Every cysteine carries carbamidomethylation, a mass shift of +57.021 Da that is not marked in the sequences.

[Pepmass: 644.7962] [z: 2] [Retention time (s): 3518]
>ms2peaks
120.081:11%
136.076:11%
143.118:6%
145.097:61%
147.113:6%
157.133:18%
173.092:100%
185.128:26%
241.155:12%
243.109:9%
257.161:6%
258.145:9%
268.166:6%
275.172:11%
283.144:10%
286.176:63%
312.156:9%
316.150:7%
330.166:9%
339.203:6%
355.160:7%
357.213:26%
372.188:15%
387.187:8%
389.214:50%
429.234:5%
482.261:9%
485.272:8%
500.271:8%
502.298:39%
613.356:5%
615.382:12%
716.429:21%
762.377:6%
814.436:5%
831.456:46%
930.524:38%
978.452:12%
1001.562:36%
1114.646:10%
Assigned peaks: 120.081: immonium F; 136.076: immonium Y; 283.144: a2; 762.377: y6; 978.452: y8
Interpretation: FYTDVEFPDR
How sure: possible, 60%
Likely also present: TALAVDTIINQK, 2+, precursor 643.87. Ions: 147.113: y1; 173.092: b2; 275.172: y2; 286.176: b3; 357.213: b4; 389.214: y3; 502.298: y4; 615.382: y5; 716.429: y6; 831.456: y7; 930.524: y8; 1001.562: y9; 1114.646: y10

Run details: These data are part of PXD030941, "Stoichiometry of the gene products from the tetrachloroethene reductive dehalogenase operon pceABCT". The sample was taken from Dehalobacter restrictus. enzyme=trypsin. Tandem mass spectra were obtained on Orbitrap Exploris 480 by means of HCD fragmentation.